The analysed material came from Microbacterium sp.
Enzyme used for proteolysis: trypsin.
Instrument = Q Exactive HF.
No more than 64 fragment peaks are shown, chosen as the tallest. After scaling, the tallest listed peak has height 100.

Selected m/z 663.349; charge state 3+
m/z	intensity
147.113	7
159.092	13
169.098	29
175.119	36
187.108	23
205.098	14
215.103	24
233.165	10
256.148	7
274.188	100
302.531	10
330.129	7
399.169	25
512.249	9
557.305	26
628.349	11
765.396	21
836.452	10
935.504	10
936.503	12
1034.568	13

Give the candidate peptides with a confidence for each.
{"VDDPWDLIVVAHAPADVR": "99%"}

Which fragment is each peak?
W immonium at 159.09, internal AP at 169.10, y1 at 175.12, a2 at 187.11, b2 at 215.10, y2 at 274.19, b3 at 330.13, internal DPW at 399.17, internal PWDL at 512.25, y5 at 557.31, y6 at 628.35, y7 at 765.40, y8 at 836.45, y9 at 935.50, y9+i at 936.50, y10 at 1034.57

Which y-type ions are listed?
y1, y2, y5, y6, y7, y8, y9 and y10.

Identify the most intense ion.
The signal at m/z 274.188 is annotated y2: the last 2 residues (VR), charge 1+.

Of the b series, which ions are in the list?
b2 and b3.

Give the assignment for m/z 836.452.
m/z: 836.452 | Ion: y8 | Description: the last 8 residues (AHAPADVR), charge 1+